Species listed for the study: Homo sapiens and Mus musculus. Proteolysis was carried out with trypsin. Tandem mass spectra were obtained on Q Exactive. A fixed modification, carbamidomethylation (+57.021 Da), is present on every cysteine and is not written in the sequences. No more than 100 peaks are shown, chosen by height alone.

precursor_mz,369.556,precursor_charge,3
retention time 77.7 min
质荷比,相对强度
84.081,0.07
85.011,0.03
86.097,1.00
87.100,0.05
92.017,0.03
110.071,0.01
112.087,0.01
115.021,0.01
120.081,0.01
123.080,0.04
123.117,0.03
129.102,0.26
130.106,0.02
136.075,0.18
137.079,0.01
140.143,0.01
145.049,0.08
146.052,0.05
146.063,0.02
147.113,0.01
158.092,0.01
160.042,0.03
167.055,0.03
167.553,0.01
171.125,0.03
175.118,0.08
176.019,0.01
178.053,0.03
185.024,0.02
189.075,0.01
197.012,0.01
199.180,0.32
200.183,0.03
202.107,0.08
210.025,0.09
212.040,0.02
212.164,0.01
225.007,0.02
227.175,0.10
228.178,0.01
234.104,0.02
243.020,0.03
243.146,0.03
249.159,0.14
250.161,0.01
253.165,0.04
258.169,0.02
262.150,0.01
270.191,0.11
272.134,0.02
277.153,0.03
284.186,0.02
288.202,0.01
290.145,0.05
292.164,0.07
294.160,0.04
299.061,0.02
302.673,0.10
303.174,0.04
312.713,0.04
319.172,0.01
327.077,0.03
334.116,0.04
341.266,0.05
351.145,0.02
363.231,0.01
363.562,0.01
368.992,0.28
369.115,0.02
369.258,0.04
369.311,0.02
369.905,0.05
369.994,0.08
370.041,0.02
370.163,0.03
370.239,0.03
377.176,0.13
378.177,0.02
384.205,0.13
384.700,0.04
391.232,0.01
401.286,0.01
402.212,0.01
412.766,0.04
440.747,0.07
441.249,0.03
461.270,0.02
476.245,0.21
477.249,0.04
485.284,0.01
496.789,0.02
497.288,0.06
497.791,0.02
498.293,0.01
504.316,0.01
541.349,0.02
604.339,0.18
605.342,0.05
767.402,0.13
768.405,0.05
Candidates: {"LLIYKVSN[+0.9840]R": "99%"}
Theoretical neutral mass: 1105.6495 Da
Explained intensity: 61%
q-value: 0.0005
Residues whose order the peaks leave open: none
Annotation: 175.118 is y1 +R; 290.145 is y2 +N[+0.9840]; 377.176 is y3 +S; 476.245 is y4 +V; 604.339 is y5 +K; 302.673 is y5 2+; 767.402 is y6 +Y; 384.205 is y6 2+; 440.747 is y7 2+ +I; 497.288 is y8 2+ +L; 227.175 is b2 +LL; 158.092 is y1-NH3; 272.134 is y2-H2O; 294.160 is y5-NH3 2+; 199.180 is a2; 249.159 is internal IY-CO; 277.153 is internal IY; 292.164 is internal YK; 391.232 is internal YKV; 504.316 is internal IYKV; 84.081 is imm. K-NH3; 86.097 is imm. L/I; 112.087 is imm. R-NH3; 136.075 is imm. Y; 87.100 is imm. L/I isotope; 137.079 is imm. Y isotope; 200.183 is a2 isotope; 228.178 is b2 isotope; 250.161 is internal IY-CO isotope; 303.174 is y5 2+ isotope; 378.177 is y3 isotope; 441.249 is y7 2+ isotope; 477.249 is y4 isotope; 497.791 is y8 2+ isotope; 498.293 is y8 2+ 2nd isotope; 605.342 is y5 isotope; 768.405 is y6 isotope